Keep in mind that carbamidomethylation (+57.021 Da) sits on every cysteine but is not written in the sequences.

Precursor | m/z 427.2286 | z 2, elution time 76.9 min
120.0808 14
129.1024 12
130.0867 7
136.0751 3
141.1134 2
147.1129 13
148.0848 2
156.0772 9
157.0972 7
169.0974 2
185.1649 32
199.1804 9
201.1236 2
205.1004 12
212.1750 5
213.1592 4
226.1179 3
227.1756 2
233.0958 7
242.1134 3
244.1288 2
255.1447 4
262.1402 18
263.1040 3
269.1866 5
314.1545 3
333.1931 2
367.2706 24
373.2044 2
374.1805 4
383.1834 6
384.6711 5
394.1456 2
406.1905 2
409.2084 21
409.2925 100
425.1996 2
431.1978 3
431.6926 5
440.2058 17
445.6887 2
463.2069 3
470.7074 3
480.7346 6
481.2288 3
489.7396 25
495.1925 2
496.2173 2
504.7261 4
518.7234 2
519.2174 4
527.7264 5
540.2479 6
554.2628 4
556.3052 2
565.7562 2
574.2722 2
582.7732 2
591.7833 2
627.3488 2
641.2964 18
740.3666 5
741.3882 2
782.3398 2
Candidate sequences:
- LVTMFDK, secure, 99%
Mods: none
Calculated mass: 852.4415 Da
Precursor error: +1.3 ppm
Backbone bonds with an ion: 6 of 6
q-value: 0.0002
Precursor neutral mass: 852.443 Da
Order not fixed by the main ion series: none
Ion assignments:
120.0808 14 F immonium
129.1024 12 y1-H2O+
130.0867 7 y1-NH3+
136.0751 3 ?
141.1134 2 ?
147.1129 13 y1+
148.0848 2 ?
156.0772 9 ?
157.0972 7 ?
169.0974 2 ?
185.1649 32 a2+
199.1804 9 ?
201.1236 2 ?
205.1004 12 ?
212.1750 5 ?
213.1592 4 b2+
226.1179 3 ?
227.1756 2 ?
233.0958 7 ?
242.1134 3 ?
244.1288 2 y2-H2O+
255.1447 4 ?
262.1402 18 y2+
263.1040 3 ?
269.1866 5 ?
314.1545 3 ?
333.1931 2 ?
367.2706 24 ?
373.2044 2 ?
374.1805 4 ?
383.1834 6 ?
384.6711 5 ?
394.1456 2 int. MFD
406.1905 2 ?
409.2084 21 y3+
409.2925 100 ?
425.1996 2 ?
431.1978 3 ?
431.6926 5 ?
440.2058 17 ?
445.6887 2 ?
463.2069 3 ?
470.7074 3 ?
480.7346 6 ?
481.2288 3 ?
489.7396 25 ?
495.1925 2 int. TMFD
496.2173 2 ?
504.7261 4 ?
518.7234 2 ?
519.2174 4 ?
527.7264 5 ?
540.2479 6 y4+
554.2628 4 ?
556.3052 2 ?
565.7562 2 ?
574.2722 2 ?
582.7732 2 ?
591.7833 2 ?
627.3488 2 ?
641.2964 18 y5+
740.3666 5 y6+
741.3882 2 ?
782.3398 2 ?

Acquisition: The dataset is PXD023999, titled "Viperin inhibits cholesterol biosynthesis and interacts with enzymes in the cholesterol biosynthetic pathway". Organism of origin: Homo sapiens. The study asks how the antiviral protein viperin affects cholesterol biosynthesis and which proteins it binds. FLAG-tagged viperin or empty vector was expressed in HEK293T cells, and anti-FLAG immunoprecipitates were analysed by label-free proteomics in triplicate to define the viperin interactome. Sample details: strain: HEK293T; material: cells; genotype: 3x-FLAG-viperin overexpression; treatment: anti-FLAG pull-down; extract: anti-FLAG immunoprecipitation. Proteins were subjected to digestion with trypsin. These are HCD spectra acquired on Orbitrap Fusion.